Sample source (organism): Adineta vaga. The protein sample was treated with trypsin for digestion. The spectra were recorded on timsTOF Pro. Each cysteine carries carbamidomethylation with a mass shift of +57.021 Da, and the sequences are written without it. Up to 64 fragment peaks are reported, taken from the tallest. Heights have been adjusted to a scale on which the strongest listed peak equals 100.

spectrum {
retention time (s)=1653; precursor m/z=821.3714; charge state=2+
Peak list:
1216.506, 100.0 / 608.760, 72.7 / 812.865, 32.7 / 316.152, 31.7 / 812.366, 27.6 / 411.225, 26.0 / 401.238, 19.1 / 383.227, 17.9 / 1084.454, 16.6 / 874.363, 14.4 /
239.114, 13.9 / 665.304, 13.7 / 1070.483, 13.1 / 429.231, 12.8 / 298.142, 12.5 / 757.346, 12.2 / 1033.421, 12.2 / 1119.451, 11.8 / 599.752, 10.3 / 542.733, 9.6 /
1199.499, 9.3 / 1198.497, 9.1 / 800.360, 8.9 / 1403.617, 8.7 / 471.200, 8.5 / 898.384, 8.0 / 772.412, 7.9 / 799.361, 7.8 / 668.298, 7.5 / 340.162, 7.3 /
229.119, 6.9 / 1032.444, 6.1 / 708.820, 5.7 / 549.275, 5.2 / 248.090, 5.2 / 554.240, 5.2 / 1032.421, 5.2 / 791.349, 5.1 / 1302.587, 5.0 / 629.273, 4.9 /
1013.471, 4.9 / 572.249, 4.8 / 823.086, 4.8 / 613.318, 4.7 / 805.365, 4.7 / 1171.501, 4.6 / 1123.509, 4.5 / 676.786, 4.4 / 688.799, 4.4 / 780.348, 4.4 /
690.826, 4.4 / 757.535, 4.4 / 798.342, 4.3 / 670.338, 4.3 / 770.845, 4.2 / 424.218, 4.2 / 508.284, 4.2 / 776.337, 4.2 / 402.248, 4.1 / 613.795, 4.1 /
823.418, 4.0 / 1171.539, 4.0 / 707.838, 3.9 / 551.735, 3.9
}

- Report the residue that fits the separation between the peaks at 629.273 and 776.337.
  Between the peaks lies a gap of 147.064, matching phenylalanine (F), for which the residue mass is 147.068.

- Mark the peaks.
  y4 (549.275); y8 (1013.471); y9 +G (1070.483); y10 +T (1171.539); y11 +M (1302.587); y12 +T (1403.617); y13^2 +H (770.845); b2 +TH (239.114); b3 +T (340.162); b4 +M (471.200); b5 +T (572.249); b6 +G (629.273); b7 +F (776.337); b5-H2O (554.240); b12-H2O^2 (668.298); p-H2O^2 (812.366); p-NH3^2 (812.865)

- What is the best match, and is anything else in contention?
  1) THTMTGFTESYPNR	99%

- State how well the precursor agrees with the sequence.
  Theoretical m/z 821.3699; mass error +1.8 ppm.

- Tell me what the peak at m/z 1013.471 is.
  The ion at m/z 1013.471 is y8, corresponding to the last 8 residues (FTESYPNR), charge 1+.